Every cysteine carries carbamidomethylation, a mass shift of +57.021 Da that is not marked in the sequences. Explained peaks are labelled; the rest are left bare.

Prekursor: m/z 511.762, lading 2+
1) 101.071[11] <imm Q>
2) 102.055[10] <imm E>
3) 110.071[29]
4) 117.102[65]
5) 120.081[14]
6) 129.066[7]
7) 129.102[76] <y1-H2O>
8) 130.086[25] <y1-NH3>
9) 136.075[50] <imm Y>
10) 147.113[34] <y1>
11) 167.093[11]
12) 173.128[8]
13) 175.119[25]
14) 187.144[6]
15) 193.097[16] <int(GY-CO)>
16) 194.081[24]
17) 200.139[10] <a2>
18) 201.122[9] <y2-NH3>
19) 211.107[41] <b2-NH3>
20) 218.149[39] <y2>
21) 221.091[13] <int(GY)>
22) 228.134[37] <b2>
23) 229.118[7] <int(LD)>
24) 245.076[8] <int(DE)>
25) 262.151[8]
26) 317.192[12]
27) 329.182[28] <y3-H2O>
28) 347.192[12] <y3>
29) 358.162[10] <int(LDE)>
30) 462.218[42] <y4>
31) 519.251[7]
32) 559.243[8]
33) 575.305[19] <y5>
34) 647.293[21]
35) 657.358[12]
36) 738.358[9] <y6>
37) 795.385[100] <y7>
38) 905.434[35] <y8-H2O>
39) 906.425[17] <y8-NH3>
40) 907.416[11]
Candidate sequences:
#1 VQGYLDEAK (secure)
Modifications: none; Molecular formula: C45H71N11O16; Monoisotopic mass: 1021.5080 Da; Matched intensity: 71%; Bonds covered: 7 of 8; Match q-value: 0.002; Stretches of unproven order: V1-Q2

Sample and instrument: Peptides were generated by digestion with trypsin. MS used: Q Exactive. Fragment m/z values are singly charged equivalents where a charge could be assigned, and as recorded otherwise.